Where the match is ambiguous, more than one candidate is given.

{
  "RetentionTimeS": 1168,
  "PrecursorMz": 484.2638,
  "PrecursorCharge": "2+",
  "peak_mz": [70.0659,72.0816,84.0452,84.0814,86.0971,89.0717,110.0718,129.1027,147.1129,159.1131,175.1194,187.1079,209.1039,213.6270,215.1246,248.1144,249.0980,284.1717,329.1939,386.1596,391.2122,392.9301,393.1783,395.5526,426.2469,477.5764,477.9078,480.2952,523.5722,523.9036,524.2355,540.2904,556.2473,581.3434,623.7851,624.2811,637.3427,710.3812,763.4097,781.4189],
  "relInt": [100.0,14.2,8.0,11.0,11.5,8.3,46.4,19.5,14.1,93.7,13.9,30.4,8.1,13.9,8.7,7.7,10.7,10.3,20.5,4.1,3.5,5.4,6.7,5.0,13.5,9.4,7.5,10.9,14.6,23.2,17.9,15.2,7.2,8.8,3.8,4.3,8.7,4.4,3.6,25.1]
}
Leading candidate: SVAETPVHK
Posterior probability: 99%
Not ruled out: -
Modifications: none
Theoretical neutral mass: 966.5134 Da
Share of listed intensity explained: 62%
Bonds covered: 6 of 8
Matched peaks: 147.11 -> y1 | 284.17 -> y2 | 480.30 -> y4 | 581.34 -> y5 | 710.38 -> y6 | 781.42 -> y7 | 391.21 -> y7^2+ | 187.11 -> b2 | 129.10 -> y1-H2O | 763.41 -> y7-H2O | 159.11 -> a2 | 70.07 -> imm P | 72.08 -> imm V | 84.05 -> imm E-H2O | 84.08 -> imm K-NH3 | 110.07 -> imm H

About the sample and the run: The analysed material came from Mus musculus. Enzymatic digestion was performed using trypsin. Peptides were fragmented with HCD and the spectra were recorded on Q Exactive HF-X.